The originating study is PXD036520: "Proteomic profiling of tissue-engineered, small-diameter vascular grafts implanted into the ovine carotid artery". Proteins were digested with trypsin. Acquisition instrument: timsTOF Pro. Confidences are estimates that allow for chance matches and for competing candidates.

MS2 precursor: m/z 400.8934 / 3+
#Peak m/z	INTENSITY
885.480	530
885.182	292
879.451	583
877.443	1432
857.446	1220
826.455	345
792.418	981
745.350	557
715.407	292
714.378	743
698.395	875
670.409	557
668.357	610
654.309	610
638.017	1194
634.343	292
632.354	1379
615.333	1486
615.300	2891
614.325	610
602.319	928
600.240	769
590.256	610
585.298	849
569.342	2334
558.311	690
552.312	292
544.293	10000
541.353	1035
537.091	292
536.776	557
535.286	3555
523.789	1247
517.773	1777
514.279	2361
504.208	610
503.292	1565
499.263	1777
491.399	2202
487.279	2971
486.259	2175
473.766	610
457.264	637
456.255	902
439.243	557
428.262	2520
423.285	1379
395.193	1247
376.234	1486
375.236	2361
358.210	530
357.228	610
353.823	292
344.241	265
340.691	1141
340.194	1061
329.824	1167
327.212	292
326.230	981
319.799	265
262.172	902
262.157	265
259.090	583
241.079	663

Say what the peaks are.
y3 (375.236), y4 (503.292), y9^2 (544.293), b3 (327.212), b5 (569.342), b6 (698.395), b7 (826.455), y3-18 (357.228), y3-17 (358.210), y4-17 (486.259), y5-18 (614.325), y5-17 (615.300), y7-17 (857.446), y9-18^2 (535.286), b5-17 (552.312), b6-18^2 (340.691), int. GRLE (456.255)

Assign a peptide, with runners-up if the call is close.
IGRLEEQLSR
Reliability: high